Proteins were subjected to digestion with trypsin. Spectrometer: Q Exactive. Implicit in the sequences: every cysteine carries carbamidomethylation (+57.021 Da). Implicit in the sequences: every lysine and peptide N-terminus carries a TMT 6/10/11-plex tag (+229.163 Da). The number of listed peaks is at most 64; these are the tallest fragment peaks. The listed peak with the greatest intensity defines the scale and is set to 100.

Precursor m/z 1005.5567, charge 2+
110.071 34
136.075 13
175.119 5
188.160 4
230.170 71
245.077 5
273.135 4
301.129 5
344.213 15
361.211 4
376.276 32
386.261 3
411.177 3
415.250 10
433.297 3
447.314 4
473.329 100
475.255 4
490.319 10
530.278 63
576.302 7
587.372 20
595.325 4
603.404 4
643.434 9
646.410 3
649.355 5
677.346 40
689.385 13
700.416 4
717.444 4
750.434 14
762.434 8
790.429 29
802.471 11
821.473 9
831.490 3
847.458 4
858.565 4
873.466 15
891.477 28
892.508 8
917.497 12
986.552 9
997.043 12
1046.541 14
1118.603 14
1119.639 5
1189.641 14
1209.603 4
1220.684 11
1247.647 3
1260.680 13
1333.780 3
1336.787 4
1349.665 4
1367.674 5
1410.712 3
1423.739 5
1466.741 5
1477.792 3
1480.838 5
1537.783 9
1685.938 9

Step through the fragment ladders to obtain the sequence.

Precursor m/z = 1005.5567, charge = 2+, neutral mass = 2009.099 Da.

y ladder (C-terminus first), start = water + proton (19.018):
y1 376.276: +357.258 = K(+229.16)
y2 473.329: +97.053 = P
y3 587.372: +114.043 = N
y4 750.434: +163.062 = Y
y5 821.473: +71.039 = A
y6 892.508: +71.035 = A
y8 1119.639: +227.131 = maybe A + R, or L/I + N, or Q + V; order not shown
y9 1220.684: +101.045 = T
y10 1333.780: +113.096 = L/I
y11 1480.838: +147.058 = F
Intact peptide (MH+) less the final y ion: 529.27 = maybe H + Y, or N + W, after taking off the terminal +229.16; order not shown

b series from the N-terminal end, starting value H+ (1.007):
b1 344.213: +343.206 = N with the terminal +229.16
b2 415.250: +71.037 = A
b3 530.278: +115.028 = D
b4 677.346: +147.068 = F
b5 790.429: +113.083 = L/I
b6 891.477: +101.048 = T
b8 1118.603: +227.126 = maybe A + R, or L/I + N, or Q + V; order not shown
b9 1189.641: +71.038 = A
b10 1260.680: +71.039 = A
b11 1423.739: +163.059 = Y
b12 1537.783: +114.044 = N
From the end of the b ladder to the whole peptide (MH+, less water): 454.31 = maybe K(+229.16) + P; order not shown

These singly charged ions give only part of the sequence: NADFLT<gap 227.126>AAYNPK. L is written for L/I.

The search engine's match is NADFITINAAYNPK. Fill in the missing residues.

227.126: IN, 227.127 by calculation
Total: 2009.099 Da calculated, 2009.099 Da from the precursor.

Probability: 0.99
Peak identities:
136.075  immonium Y
230.170  tag ion
344.213  b1
376.276  y1
415.250  b2
473.329  y2
530.278  b3
587.372  y3
649.355  a4
677.346  b4
750.434  y4
762.434  a5
790.429  b5
821.473  y5
873.466  b6-H2O
891.477  b6
892.508  y6
986.552  b7-H2O
997.043  precursor-NH3++
1118.603  b8
1119.639  y8
1189.641  b9
1220.684  y9
1260.680  b10
1333.780  y10
1423.739  b11
1480.838  y11
1537.783  b12